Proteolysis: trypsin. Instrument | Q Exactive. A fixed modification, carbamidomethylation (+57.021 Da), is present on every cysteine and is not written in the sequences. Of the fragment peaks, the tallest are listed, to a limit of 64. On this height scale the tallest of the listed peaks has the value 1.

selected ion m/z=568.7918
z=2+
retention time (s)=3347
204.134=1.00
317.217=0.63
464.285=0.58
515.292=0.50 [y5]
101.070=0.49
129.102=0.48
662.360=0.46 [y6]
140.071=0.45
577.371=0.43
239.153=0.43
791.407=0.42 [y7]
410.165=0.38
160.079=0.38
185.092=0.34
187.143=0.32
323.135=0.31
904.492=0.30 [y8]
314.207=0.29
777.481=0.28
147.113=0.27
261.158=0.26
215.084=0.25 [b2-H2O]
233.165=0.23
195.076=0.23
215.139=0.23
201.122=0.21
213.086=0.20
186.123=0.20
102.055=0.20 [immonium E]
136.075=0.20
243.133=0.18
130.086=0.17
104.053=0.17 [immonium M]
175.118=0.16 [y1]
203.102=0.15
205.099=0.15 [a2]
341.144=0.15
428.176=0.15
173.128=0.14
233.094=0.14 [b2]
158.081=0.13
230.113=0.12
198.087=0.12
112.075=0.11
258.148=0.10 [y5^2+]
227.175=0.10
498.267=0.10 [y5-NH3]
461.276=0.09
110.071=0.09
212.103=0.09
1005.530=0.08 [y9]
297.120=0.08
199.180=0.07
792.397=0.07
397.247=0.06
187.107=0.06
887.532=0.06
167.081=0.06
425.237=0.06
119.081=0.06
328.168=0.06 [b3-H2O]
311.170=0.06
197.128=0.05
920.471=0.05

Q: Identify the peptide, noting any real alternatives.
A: MTLEFPSGVR, very high, 99%